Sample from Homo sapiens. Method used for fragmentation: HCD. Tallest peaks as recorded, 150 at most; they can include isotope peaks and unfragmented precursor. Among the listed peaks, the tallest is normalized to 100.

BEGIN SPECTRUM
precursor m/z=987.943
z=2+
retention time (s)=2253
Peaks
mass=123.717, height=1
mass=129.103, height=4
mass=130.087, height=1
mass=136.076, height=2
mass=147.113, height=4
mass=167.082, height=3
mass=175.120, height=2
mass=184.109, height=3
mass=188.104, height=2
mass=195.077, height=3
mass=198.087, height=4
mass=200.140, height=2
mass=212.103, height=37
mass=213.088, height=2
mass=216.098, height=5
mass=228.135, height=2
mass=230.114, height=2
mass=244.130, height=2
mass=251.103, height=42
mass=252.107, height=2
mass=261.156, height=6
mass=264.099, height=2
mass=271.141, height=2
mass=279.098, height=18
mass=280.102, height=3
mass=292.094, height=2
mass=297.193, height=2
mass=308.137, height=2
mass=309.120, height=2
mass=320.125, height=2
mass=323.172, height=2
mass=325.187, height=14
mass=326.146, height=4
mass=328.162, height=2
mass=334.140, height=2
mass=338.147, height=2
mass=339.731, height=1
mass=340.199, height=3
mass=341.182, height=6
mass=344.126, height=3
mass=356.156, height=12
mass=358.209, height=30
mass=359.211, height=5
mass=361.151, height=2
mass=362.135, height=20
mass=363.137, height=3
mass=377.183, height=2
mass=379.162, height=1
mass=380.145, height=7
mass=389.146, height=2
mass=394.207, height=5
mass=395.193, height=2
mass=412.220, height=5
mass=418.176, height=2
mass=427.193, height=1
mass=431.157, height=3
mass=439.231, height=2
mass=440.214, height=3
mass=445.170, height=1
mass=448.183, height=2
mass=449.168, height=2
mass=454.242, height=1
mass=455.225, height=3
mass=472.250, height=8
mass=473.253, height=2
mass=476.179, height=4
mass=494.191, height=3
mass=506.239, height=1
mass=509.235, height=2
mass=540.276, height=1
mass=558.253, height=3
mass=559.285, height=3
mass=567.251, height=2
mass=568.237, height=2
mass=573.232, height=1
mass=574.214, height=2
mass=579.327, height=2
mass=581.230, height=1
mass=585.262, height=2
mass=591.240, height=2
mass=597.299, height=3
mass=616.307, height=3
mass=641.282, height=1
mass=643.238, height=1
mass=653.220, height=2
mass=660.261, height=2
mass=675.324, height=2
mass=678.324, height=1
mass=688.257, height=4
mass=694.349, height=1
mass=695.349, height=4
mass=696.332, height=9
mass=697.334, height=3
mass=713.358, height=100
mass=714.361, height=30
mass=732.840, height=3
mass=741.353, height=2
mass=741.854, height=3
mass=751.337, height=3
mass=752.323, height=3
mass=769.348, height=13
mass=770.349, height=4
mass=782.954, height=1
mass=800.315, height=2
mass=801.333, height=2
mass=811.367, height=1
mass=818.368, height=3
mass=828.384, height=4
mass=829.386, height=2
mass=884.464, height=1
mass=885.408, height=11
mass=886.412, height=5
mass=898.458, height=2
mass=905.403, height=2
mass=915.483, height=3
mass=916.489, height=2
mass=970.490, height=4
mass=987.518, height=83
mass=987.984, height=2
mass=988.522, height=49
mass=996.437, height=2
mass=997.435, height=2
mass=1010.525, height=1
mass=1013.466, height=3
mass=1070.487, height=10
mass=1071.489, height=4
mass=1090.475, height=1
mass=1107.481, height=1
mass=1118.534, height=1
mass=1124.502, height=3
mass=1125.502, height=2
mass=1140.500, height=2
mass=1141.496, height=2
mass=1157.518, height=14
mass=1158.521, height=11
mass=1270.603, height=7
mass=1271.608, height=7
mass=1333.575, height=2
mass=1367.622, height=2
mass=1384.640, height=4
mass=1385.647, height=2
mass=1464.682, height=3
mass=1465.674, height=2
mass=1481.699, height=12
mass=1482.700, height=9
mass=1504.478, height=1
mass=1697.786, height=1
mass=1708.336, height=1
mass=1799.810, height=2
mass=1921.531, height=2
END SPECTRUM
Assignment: DYTNPNLSGQGDPGSNPNK (near certain)
Molecular formula: C81H123N25O33
Theoretical neutral mass: 1973.8715 Da
Intensity explained: 67%
Bond coverage: 17 of 18
Source protein: Heterogeneous nuclear ribonucleoprotein L (HNRNPL, P14866)
Location: 284-302
Species: Homo sapiens
Observed mass: 1973.871 Da
Labelled peaks:
129.103	y1-H2O
130.087	y1-NH3
136.076	imm Y
147.113	y1
184.109	int NP-CO
188.104	int TN-CO
198.087	int TN-H2O
200.140	int NL-CO
212.103	int NP
213.088	int DP
216.098	int TN
228.135	int NL
244.130	y2-NH3
251.103	a2
252.107	a2 M+1
261.156	y2
279.098	b2
280.102	b2 M+1
325.187	int PNL
326.146	int NPN
340.199	y3-H2O
341.182	y3-NH3
356.156	int PGSN
358.209	y3
359.211	y3 M+1
361.151	int YTN-H2O
362.135	b3-H2O
363.137	b3-H2O M+1
379.162	int YTN
380.145	b3
412.220	int PNLS
427.193	int TNPN
439.231	int NPNL
454.242	y4-H2O
455.225	y4-NH3
472.250	y4
473.253	y4 M+1
476.179	b4-H2O
494.191	b4
559.285	y5
567.251	int PGSNPN
573.232	b5-H2O
574.214	b5-NH3
591.240	b5
597.299	int PNLSGQ
616.307	y6
688.257	b6-NH3
695.349	y7-H2O
696.332	y7-NH3
697.334	y7-NH3 M+1
713.358	y7
714.361	y7 M+1
732.840	y15-NH3++
741.353	y15++
741.854	y15++ M+1
818.368	b7
828.384	y8
829.386	y8 M+1
885.408	y9
886.412	y9 M+1
905.403	b8
996.437	y10-NH3
997.435	y10-NH3 M+1
1013.466	y10
1070.487	y11
1071.489	y11 M+1
1090.475	b10
1140.500	y12-NH3
1141.496	y12-NH3 M+1
1157.518	y12
1158.521	y12 M+1
1270.603	y13
1271.608	y13 M+1
1367.622	y14-NH3
1384.640	y14
1385.647	y14 M+1
1464.682	y15-NH3
1465.674	y15-NH3 M+1
1481.699	y15
1482.700	y15 M+1